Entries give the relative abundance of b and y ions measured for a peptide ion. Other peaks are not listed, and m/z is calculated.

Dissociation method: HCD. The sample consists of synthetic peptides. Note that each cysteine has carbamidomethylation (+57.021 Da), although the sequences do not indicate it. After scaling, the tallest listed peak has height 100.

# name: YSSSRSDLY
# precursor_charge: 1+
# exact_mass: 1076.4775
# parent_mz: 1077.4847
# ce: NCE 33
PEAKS
(581.268,22) = b(5)
(783.327,100) = b(7)
(896.411,20) = b(8)
(914.421,60) = y(8)

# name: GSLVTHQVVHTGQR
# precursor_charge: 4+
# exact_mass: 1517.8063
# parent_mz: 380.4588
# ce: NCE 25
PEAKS
(145.061,16) = b(2)
(175.119,4) = y(1)
(231.127,1) = y(4)^2
(258.145,4) = b(3)
(299.656,11) = y(5)^2
(349.191,2) = y(6)^2
(354.525,30) = y(9)^3
(360.199,13) = y(3)
(388.207,68) = y(10)^3
(398.725,3) = y(7)^2
(421.230,100) = y(11)^3
(458.261,1) = b(5)
(458.925,49) = y(12)^3
(461.247,29) = y(4)
(462.754,13) = y(8)^2
(531.284,34) = y(9)^2
(581.807,58) = y(10)^2
(598.306,14) = y(5)
(631.342,8) = y(11)^2
(697.374,7) = y(6)
(796.442,7) = y(7)
(924.501,11) = y(8)

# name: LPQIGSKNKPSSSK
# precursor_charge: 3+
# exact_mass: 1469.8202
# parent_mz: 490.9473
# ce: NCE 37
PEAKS
(147.113,20) = y(1)
(211.144,8) = b(2)
(234.145,15) = y(2)
(253.134,8) = y(5)^2
(317.182,2) = y(6)^2
(321.177,14) = y(3)
(339.203,18) = b(3)
(374.203,3) = y(7)^2
(408.209,14) = y(4)
(438.251,7) = y(8)^2
(481.767,8) = y(9)^2
(505.262,100) = y(5)
(510.278,31) = y(10)^2
(566.820,40) = y(11)^2
(630.849,15) = y(12)^2
(633.357,17) = y(6)
(679.375,27) = y(13)^2
(747.400,20) = y(7)
(875.495,4) = y(8)
(962.527,5) = y(9)
(1019.548,24) = y(10)
(1132.632,12) = y(11)